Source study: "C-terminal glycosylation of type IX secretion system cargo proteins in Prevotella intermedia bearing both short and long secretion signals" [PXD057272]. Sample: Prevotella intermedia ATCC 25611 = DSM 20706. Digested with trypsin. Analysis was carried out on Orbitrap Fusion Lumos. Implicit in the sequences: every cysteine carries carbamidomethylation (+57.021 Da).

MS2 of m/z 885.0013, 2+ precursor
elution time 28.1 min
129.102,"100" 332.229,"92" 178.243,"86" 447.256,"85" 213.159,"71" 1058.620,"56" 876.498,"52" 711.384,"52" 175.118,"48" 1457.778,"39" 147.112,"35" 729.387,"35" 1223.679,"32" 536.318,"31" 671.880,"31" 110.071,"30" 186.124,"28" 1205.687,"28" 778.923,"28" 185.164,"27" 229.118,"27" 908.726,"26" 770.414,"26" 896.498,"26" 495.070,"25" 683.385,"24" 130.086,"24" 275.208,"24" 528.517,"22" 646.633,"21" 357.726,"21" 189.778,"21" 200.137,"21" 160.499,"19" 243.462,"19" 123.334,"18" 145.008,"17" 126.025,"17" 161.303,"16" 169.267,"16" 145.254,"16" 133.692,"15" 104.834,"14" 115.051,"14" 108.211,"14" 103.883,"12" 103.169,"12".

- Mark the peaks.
  - 147.112: y1 +K
- 275.208: y2 +K
- 332.229: y3 +G
- 447.256: y4 +N(deam)
- 1058.620: y10
- 1205.687: y11 +F
- 671.880: y12(2+) +H
- 1457.778: y13 +D
- 729.387: y13(2+)
- 778.923: y14(2+) +V
- 213.159: b2 +VL
- 711.384: b6
- 896.498: b8 +GK
- 1223.679: b11 +VEV
- 129.102: y1-H2O
- 130.086: y1-NH3
- 770.414: y14-NH3(2+)
- 185.164: a2
- 683.385: a6
- 186.124: int(GK)
- 229.118: int(VE)
- 110.071: Imm-H

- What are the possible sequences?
  1. VLVDHFGKVEVVN(deam)GKK (very strong)

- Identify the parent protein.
  Metalloendopeptidase PepO (CLI71_04170, A0A0S3UJX5), residues 548 to 563; the same sequence is also encoded elsewhere (other genes: 8).

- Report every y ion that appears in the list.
  y1, y2, y3, y4, y10, y11, y12, y13 and y14.

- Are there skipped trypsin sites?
  Total missed: 2 (after K8 and K15).

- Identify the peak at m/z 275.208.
  The ion y2 gives the peak at m/z 275.208; it corresponds to the last 2 residues (KK), charge 1+.